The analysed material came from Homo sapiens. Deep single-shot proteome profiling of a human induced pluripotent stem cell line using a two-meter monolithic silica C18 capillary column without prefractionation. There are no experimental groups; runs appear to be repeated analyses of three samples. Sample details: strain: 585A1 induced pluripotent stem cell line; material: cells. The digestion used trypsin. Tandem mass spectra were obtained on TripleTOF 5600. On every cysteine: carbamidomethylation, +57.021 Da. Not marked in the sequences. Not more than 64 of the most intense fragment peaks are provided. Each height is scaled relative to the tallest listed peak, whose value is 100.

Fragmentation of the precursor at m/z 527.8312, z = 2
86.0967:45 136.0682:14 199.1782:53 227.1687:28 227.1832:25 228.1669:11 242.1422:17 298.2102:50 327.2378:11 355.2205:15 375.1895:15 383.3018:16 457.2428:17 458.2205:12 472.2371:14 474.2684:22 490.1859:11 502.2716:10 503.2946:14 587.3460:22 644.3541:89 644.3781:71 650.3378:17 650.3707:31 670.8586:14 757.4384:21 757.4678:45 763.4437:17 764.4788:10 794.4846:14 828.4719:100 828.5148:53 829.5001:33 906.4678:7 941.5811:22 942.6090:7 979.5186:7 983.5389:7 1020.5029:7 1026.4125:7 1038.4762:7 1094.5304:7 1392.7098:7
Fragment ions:
  86.0967 immonium L/I
  199.1782 a2
  298.2102 b3
  457.2428 y4-NH3
  474.2684 y4
  587.3460 y5
  644.3781 y6
  757.4678 y7
  941.5811 y9
Rank 1: LLALGLVAER
Est. probability: 99%
Could also be: -
Chemical formula: C48H87N13O13
Precursor error: -6.4 ppm
Explained intensity: 34%
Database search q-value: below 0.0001
Protein: Protein timeless homolog (TIMELESS, Q9UNS1)
Position in protein: 931-940
Taxon: Homo sapiens
Neutral mass: 1053.648 Da
Residues the ladder does not order: L2-A3, V7-R10